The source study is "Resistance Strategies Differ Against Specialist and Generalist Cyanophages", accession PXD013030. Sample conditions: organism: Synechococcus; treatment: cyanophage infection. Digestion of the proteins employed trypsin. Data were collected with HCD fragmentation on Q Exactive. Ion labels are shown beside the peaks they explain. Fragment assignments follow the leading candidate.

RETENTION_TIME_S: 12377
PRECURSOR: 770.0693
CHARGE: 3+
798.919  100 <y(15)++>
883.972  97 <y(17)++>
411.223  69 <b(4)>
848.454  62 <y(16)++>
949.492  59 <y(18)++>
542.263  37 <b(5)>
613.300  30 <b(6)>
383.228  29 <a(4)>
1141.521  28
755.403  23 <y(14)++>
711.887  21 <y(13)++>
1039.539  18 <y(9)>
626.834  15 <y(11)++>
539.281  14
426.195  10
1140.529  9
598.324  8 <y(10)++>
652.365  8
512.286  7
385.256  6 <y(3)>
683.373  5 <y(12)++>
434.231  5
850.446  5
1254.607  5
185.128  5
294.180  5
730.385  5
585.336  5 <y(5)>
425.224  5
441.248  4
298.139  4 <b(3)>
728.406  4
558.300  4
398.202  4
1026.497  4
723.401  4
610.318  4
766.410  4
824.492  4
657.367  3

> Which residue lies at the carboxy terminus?
Residue: arginine (R).

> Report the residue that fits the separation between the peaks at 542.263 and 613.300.
Gap: 71.037 | Match: alanine (A) | Residue mass: 71.037

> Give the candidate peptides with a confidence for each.
(pyro)-QSVIMAVSSGLGRPEVEAELPR
Chance of being right: 0.99